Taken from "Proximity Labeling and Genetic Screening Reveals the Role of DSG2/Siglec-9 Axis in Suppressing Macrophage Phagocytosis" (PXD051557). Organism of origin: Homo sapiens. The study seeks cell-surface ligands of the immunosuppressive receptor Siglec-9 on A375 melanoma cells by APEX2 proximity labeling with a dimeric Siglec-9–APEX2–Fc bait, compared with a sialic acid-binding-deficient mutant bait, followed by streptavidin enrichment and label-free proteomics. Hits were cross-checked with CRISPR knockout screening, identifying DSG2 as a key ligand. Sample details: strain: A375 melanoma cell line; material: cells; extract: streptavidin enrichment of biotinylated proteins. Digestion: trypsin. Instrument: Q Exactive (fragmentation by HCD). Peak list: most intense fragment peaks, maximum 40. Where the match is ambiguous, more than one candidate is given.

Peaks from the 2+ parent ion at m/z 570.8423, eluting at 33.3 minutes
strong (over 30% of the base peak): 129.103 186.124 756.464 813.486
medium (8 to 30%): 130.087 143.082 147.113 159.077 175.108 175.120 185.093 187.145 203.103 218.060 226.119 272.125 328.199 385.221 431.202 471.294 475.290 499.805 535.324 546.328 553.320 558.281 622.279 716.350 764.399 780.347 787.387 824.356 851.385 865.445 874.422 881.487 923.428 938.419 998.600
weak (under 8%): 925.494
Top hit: AAGKGPLATGGIK - near certain, 99%
Modifications: none | Precursor error: +3.3 ppm | Bond coverage: 9 of 12 | Source protein: Translation machinery-associated protein 7 (TMA7, Q9Y2S6) | Observed mass: 1139.670 Da | Order not shown by the fragments: P6-L7, T9-G11
Explained peaks: 129.103 [y1-H2O] | 130.087 [y1-NH3] | 143.082 [b2] | 147.113 [y1] | 328.199 [b4] | 385.221 [b5] | 471.294 [y10++] | 475.290 [y5] | 499.805 [y11++] | 535.324 [y12++] | 546.328 [y6] | 756.464 [y8] | 813.486 [y9] | 881.487 [b11] | 998.600 [y11]